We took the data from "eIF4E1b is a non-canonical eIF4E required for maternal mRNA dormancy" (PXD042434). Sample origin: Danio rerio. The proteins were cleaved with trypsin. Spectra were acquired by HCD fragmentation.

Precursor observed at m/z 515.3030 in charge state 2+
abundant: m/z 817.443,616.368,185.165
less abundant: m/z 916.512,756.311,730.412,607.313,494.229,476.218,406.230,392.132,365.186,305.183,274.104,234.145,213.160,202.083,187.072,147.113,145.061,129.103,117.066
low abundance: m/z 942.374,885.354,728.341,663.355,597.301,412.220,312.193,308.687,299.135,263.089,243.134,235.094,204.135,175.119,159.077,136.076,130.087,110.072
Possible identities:
1. LVSNPLTTGK	99%
Molecular formula: C45H80N12O15; Theoretical neutral mass: 1028.5866 Da; Precursor error: +4.7 ppm; Bond coverage: 8 of 9; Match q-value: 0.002; Protein match: Uncharacterized protein (LOC108179134, A0AC58IMU3); Position in protein: 2139-2148; Specificity: one end was not made by the enzyme; Order taken from the database: P5-L6
Annotated peaks: 147.113 is y_1 | 204.135 is y_2 | 305.183 is y_3 | 406.230 is y_4 | 616.368 is y_6 | 308.687 is y_6++ | 730.412 is y_7 | 817.443 is y_8 | 916.512 is y_9 | 213.160 is b_2 | 129.103 is y_1-H2O | 130.087 is y_1-NH3 | 185.165 is a_2 | 159.077 is int TG | 202.083 is int SN | 299.135 is int SNP | 312.193 is int PLT | 412.220 is int SNPL